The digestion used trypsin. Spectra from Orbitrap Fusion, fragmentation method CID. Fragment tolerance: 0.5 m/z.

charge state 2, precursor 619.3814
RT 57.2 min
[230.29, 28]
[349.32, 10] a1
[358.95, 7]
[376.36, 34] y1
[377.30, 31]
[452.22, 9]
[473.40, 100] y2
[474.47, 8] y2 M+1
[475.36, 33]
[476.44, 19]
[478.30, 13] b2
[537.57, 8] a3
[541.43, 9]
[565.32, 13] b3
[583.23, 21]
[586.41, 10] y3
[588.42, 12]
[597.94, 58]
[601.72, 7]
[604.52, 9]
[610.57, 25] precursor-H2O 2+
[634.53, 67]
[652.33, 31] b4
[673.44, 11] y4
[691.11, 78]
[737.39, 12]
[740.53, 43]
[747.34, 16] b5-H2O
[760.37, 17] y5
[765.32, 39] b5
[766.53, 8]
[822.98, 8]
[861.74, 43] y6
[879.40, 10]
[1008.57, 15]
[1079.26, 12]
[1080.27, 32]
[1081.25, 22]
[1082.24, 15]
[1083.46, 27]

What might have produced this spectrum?
[TMT6plex]-FTSSLPK[TMT6plex]
Confidence in the match: very high, 99%